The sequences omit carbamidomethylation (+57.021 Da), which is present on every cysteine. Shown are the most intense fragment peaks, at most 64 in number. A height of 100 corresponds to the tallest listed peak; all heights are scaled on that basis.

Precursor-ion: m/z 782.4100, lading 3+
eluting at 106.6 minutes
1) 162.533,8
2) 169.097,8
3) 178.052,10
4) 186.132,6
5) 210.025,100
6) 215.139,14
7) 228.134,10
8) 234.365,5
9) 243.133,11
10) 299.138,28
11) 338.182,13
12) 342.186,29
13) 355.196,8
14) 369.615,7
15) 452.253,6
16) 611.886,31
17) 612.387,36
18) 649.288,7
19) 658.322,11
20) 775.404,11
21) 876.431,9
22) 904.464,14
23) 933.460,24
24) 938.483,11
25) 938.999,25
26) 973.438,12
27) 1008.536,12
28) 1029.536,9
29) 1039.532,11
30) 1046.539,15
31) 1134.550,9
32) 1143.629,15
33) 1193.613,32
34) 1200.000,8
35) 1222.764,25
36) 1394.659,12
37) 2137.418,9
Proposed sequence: ELVQPEKNTIFINMQHLYK
Estimated confidence: strong
Formula: C107H169N27O30S
Calculated mass: 2344.2249 Da
Error: -7.1 ppm
Explained intensity: 22%
Bonds covered: 6 of 18
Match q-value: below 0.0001
Interpreted peaks: 933.460 y7 | 1046.539 y8 | 1193.613 y9 | 243.133 b2 | 938.483 b8 | 1039.532 b9 | 452.253 b4-18 | 215.139 a2 | 355.196 int(PEK)

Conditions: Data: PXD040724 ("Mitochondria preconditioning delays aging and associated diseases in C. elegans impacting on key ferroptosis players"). The biological source of the sample is Caenorhabditis elegans. Conditions of this sample: material: whole worms; extract: tryptic digest of worm lysate. Peptides were produced with trypsin as the protease. Acquisition instrument: Q Exactive.